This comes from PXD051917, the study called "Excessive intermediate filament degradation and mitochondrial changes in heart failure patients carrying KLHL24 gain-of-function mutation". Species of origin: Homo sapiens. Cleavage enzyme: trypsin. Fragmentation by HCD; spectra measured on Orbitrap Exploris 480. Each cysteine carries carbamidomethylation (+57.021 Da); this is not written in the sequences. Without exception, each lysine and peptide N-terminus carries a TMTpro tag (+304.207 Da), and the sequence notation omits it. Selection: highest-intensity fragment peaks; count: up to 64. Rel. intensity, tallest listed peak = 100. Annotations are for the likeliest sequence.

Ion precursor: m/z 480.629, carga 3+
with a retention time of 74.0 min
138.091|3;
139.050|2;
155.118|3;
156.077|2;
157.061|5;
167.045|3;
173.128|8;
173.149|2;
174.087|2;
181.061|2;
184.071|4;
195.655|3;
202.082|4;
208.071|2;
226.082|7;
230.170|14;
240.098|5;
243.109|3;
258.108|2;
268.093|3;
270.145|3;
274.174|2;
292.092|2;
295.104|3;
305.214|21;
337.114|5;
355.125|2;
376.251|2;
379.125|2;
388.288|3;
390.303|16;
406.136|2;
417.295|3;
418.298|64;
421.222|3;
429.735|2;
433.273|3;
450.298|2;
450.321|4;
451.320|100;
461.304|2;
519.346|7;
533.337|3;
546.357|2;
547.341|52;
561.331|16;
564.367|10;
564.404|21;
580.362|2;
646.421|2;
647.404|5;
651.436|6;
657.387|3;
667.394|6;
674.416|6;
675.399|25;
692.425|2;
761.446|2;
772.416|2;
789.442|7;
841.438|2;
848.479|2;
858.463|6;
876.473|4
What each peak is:
174.087 → int(NS-CO)
184.071 → int(NS-H2O)
202.082 → int(NS)
240.098 → int(EQ-H2O)
243.109 → int(QN)
258.108 → int(EQ)
305.214 → whole tag
390.303 → a1
418.298 → b1
451.320 → y1
519.346 → a2
547.341 → b2
564.404 → y2
647.404 → a3
651.436 → y3
657.387 → b3-H2O
675.399 → b3
761.446 → a4
772.416 → b4-NH3
789.442 → b4
848.479 → a5
858.463 → b5-H2O
876.473 → b5
Sequence: LEQNSIK
Assignment confidence: 0.99
Mods: only the fixed ones | Molecular formula: C51[13C]14H112N12[15N]4O19 | Cleavages seen: 6 of 6 | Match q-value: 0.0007 | Source protein: Slit homolog 3 protein (SLIT3, O75094) | Taxon: Homo sapiens | Stretches of unproven order: none